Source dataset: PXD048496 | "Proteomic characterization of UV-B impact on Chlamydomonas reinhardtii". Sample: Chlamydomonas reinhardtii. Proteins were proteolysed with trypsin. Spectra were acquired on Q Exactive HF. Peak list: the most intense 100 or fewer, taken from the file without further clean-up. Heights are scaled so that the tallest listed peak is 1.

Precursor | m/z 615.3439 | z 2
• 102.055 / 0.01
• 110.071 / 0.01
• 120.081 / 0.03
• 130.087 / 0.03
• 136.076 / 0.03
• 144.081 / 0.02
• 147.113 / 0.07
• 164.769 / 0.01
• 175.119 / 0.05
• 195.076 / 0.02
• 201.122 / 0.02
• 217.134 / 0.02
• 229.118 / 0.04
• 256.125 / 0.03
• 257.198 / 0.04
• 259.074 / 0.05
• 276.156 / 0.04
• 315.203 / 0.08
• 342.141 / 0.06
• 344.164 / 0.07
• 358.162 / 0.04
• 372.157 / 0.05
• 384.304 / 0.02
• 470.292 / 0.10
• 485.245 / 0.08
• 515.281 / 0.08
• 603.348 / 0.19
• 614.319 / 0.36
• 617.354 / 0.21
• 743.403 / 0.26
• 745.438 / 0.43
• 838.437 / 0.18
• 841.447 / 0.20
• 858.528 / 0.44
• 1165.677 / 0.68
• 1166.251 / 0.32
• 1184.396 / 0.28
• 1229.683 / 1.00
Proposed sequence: [Gln->pyro-Glu]-QM[Oxidation]IIKDILEK - 99%
Modifications: cyclisation to pyroglutamate on the N-terminus and oxidation on M2
Molecular formula: C55H96N12O17S
Theoretical neutral mass: 1228.6737 Da
Intensity explained: 48%
Bond coverage: 7 of 9
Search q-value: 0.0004
Residues whose order the peaks leave open: Q1-M2, D6-I7
Peak annotations: y1+ = 147.113; y2+ = 276.156; y5+ = 617.354; y6+ = 745.438; y7+ = 858.528; b2+ = 259.074; b3+ = 372.157; b4+ = 485.245; b7+ = 841.447; y1-NH3+ = 130.087; b2-CH4SO+ = 195.076; a3+ = 344.164; prec+ = 1229.683; Imm-E = 102.055